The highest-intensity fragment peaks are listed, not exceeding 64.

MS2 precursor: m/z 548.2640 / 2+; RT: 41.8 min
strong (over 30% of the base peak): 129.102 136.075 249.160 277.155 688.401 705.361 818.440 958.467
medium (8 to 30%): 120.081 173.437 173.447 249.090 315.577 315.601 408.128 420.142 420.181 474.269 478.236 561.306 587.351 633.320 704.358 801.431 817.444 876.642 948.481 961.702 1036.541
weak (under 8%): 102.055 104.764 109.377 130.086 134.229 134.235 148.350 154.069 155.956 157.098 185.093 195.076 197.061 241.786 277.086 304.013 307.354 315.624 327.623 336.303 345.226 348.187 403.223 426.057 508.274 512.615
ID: M(ox)EMTLERAV
Assignment confidence: secure
Mods: oxidation on M1
Calculated monoisotopic mass: 1094.5100 Da
Precursor mass error: +3.1 ppm
Organism: Homo sapiens
Residues whose order the peaks leave open: R7-V9
Assignments: 345.226 = y3, 474.269 = y4, 587.351 = y5, 688.401 = y6, 948.481 = y8, 277.086 = b2, 408.128 = b3, 801.431 = y7-H2O, 249.090 = a2, 102.055 = immonium E

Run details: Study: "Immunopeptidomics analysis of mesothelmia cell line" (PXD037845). The sample was obtained from Homo sapiens. Protease: none. For these measurements the instrument was Orbitrap Fusion.